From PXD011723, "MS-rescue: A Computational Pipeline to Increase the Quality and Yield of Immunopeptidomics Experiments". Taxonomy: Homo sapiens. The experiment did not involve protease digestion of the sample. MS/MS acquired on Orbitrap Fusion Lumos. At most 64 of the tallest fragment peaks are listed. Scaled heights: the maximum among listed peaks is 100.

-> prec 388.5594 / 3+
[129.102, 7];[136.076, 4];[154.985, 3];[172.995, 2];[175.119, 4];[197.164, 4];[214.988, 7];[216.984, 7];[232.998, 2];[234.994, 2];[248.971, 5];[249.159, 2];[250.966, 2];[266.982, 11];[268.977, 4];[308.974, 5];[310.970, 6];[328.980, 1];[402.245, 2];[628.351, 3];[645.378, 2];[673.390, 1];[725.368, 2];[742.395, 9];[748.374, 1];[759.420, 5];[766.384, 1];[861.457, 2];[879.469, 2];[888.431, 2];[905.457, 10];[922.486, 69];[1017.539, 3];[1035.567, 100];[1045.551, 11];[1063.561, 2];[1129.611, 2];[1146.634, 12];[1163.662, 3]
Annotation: 175.119 = y1; 402.245 = y3; 645.378 = y5; 759.420 = y6; 922.486 = y7; 1035.567 = y8; 628.351 = y5-NH3; 742.395 = y6-NH3; 905.457 = y7-NH3; 1163.662 = prec; 136.076 = immonium Y
Call: KIYNSRVQR
Probability: 99%
PTMs: none
Monoisotopic mass: 1162.6571 Da
Error: -0.6 ppm
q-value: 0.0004
Protein match: Immediate early response gene 5 protein (IER5, Q5VY09)
Residues: 17-25
Organism: Homo sapiens
Precursor neutral mass: 1162.656 Da
Stretches of unproven order: S5-R6, V7-Q8